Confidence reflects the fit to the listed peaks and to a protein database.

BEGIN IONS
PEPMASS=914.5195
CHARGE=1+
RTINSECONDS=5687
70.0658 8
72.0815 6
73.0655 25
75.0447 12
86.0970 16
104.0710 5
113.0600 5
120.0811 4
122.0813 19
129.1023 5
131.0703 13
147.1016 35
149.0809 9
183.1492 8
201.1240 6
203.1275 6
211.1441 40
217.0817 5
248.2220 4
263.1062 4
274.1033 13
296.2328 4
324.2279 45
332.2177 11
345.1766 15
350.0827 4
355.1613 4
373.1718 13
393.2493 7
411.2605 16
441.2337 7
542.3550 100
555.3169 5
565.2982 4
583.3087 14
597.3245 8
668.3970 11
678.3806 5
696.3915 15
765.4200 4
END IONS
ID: SEGVPLISL (confidence 0.99)
Modifications: none
Theoretical neutral mass: 913.5120 Da
Intensity explained: 67%
Bonds covered: 5 of 8
From protein: KICSTOR complex protein SZT2 (SZT2, Q5T011)
Position in protein: 1829-1837
Observed mass: 913.512 Da
Residues the ladder does not order: S1-E2, P5-L6, S8-L9
Ion assignments:
* 70.0658 = imm(P)
* 72.0815 = imm(V)
* 86.0970 = imm(L/I)
* 183.1492 = internal PL-CO
* 201.1240 = y2-H2O
* 211.1441 = internal PL
* 217.0817 = b2
* 274.1033 = b3
* 324.2279 = internal PLI
* 332.2177 = y3
* 345.1766 = a4
* 355.1613 = b4-H2O
* 373.1718 = b4
* 411.2605 = internal PLIS
* 542.3550 = y5
* 555.3169 = a6
* 565.2982 = b6-H2O
* 583.3087 = b6
* 668.3970 = a7
* 678.3806 = b7-H2O
* 696.3915 = b7
* 765.4200 = b8-H2O

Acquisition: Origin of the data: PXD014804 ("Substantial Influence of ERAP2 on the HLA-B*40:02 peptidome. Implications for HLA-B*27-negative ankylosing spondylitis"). Sample source (organism): Homo sapiens. Recorded for this sample: strain: HMy2.C1R transfected with HLA-B*40:02; material: B lymphoblastoid cells; extract: HLA class I-bound peptides (W6/32 immunoaffinity, acid elution). No protease was added before measurement. Mass spectrometer Q Exactive, fragmentation HCD.